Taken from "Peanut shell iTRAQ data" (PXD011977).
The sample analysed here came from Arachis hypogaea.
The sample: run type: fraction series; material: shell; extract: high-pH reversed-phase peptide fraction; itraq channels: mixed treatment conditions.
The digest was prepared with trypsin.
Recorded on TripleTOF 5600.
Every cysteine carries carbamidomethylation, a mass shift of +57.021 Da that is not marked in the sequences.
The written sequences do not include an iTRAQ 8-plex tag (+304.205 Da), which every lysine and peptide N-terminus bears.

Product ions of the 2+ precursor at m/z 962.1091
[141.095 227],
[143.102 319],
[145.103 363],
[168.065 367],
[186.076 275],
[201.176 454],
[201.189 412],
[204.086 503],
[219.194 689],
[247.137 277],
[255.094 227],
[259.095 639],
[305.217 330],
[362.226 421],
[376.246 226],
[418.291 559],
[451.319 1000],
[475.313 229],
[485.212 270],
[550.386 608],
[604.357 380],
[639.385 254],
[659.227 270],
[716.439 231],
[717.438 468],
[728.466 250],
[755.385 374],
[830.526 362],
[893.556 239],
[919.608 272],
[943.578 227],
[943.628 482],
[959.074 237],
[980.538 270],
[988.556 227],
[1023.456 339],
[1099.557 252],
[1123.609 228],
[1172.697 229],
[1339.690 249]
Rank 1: GIELILSTEIVK
Certainty: confident
Modifications: only the fixed ones
Error: +6.4 ppm
Explained intensity: 28%
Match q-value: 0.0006
Measured neutral mass: 1922.204 Da
Order taken from the database: G1-I2, T8-I10
Peak labels:
[141.095 227] "unknown",
[143.102 319] "unknown",
[145.103 363] "unknown",
[168.065 367] "unknown",
[186.076 275] "unknown",
[201.176 454] "unknown",
[201.189 412] "unknown",
[204.086 503] "unknown",
[219.194 689] "unknown",
[247.137 277] "unknown",
[255.094 227] "unknown",
[259.095 639] "unknown",
[305.217 330] "unknown",
[362.226 421] "unknown",
[376.246 226] "unknown",
[418.291 559] "unknown",
[451.319 1000] "y1",
[475.313 229] "b2",
[485.212 270] "unknown",
[550.386 608] "y2",
[604.357 380] "b3",
[639.385 254] "unknown",
[659.227 270] "unknown",
[716.439 231] "y10-NH3 2+",
[717.438 468] "b4",
[728.466 250] "unknown",
[755.385 374] "unknown",
[830.526 362] "b5",
[893.556 239] "y5",
[919.608 272] "unknown",
[943.578 227] "unknown",
[943.628 482] "b6",
[959.074 237] "unknown",
[980.538 270] "unknown",
[988.556 227] "unknown",
[1023.456 339] "unknown",
[1099.557 252] "unknown",
[1123.609 228] "unknown",
[1172.697 229] "unknown",
[1339.690 249] "unknown"